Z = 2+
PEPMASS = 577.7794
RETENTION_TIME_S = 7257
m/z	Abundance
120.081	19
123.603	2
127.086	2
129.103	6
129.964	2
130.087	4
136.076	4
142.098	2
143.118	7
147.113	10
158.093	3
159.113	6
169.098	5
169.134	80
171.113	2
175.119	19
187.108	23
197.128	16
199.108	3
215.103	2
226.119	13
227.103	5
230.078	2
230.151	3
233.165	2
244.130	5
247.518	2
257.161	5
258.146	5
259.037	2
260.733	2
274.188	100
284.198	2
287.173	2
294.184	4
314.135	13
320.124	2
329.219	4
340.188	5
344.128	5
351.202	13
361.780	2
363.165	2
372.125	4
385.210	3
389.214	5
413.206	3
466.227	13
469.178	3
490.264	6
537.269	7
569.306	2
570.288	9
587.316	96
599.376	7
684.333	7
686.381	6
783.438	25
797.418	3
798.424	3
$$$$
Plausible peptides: {"C(+39.99)DIPVPTDVR": "75%"}
Measured neutral mass: 1153.544 Da
Assignments: 158.093 is y1-NH3; 169.134 is internal PV-CO; 171.113 is internal PT-CO; 175.119 is y1; 187.108 is internal DV-CO; 197.128 is internal PV; 199.108 is internal PT; 215.103 is internal DV; 257.161 is y2-NH3; 259.037 is b2; 274.188 is y2; 294.184 is internal PVP; 314.135 is internal PTD; 344.128 is a3; 372.125 is b3; 389.214 is y3; 413.206 is internal VPTD; 469.178 is b4; 490.264 is y4; 569.306 is y5-H2O; 570.288 is y5-NH3; 587.316 is y5; 686.381 is y6; 783.438 is y7

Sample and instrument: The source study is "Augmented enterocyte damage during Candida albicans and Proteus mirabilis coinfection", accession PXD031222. Species in the dataset: Candida albicans and Proteus mirabilis HI4320. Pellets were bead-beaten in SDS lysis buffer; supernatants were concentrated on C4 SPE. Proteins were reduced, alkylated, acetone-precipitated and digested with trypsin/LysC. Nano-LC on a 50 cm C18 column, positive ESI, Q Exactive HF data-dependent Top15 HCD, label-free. The sample: strain: HI4320; medium: KBM cell culture medium; treatment: none (unconditioned medium); time: 5 h. Peptides were generated by digestion with trypsin. Instrument of acquisition: Q Exactive HF.